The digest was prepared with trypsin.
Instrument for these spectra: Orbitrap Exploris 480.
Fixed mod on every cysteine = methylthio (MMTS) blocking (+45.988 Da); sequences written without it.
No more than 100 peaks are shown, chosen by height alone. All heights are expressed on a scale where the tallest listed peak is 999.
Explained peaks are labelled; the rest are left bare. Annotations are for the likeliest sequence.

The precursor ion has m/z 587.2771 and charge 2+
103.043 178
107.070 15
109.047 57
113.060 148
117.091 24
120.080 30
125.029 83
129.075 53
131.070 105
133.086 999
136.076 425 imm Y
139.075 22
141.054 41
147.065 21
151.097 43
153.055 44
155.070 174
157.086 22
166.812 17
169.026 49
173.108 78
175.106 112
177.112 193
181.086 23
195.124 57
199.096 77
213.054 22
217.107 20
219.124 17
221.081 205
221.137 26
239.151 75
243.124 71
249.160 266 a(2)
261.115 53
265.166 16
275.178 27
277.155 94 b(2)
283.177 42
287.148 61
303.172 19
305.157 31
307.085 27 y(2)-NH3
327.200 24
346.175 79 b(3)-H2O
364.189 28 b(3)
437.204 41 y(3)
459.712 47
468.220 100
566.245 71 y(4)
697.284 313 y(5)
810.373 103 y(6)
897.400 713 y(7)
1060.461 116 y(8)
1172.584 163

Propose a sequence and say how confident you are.
LYSIMEICR (almost certain)